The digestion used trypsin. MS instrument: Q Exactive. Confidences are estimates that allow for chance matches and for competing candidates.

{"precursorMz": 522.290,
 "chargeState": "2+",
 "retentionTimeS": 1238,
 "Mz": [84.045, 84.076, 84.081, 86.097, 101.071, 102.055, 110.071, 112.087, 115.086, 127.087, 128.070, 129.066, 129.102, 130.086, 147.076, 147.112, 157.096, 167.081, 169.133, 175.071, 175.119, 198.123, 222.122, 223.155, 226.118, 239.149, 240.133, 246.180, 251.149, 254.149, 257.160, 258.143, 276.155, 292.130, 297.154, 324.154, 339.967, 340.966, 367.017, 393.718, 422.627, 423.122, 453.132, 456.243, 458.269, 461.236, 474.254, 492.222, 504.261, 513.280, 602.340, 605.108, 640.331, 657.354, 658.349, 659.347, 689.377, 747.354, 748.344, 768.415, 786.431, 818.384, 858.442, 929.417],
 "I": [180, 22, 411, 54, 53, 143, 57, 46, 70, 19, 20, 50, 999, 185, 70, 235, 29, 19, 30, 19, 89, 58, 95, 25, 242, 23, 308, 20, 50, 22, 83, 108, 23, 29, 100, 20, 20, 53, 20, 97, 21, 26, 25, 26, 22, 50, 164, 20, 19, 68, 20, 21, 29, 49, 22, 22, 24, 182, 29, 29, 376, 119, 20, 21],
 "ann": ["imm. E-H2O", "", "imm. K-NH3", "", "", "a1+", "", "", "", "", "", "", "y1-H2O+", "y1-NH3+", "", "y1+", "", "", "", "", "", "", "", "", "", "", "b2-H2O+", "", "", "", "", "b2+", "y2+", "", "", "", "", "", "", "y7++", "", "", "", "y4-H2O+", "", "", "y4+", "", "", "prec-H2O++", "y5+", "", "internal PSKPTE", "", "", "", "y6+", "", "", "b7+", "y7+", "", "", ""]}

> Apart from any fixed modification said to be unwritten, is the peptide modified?
No reportable modification.

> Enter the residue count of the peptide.
Length: 9 residues.

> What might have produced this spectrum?
EKPSKPTEK, 0.99